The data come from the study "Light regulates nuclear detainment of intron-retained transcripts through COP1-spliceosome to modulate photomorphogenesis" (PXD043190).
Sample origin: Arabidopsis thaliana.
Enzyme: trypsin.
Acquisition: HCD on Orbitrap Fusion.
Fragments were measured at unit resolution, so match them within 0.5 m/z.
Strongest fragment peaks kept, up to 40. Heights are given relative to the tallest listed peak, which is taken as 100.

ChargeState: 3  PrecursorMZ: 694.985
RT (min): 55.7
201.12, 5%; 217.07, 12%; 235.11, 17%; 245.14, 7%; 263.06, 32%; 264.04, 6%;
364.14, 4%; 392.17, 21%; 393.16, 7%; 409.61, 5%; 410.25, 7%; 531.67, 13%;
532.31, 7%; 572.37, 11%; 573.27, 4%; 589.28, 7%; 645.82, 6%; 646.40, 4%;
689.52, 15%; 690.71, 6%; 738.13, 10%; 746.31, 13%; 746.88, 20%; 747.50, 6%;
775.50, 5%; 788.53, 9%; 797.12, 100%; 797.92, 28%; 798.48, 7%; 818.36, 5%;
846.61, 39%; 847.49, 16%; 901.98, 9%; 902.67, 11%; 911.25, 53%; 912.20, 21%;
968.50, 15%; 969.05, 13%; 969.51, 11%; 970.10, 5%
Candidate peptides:
1. FDEVTNSLDEDMDQIRR (confidence 99%)
Modified residues: none
Interpreted peaks: {"y4": 572.37, "y6": 818.36, "y9^2+": 589.28, "y10^2+": 645.82, "y11^2+": 689.52, "y12^2+": 746.31, "y13^2+": 797.12, "y14^2+": 846.61, "y15^2+": 911.25, "y16^2+": 968.50, "b2": 263.06, "b3": 392.17, "y15-H2O^2+": 901.98, "b2-H2O": 245.14, "a2": 235.11, "a3": 364.14, "y8^2+ or y13^3+": 531.67, "b3 isotope": 393.16, "y4 isotope": 573.27}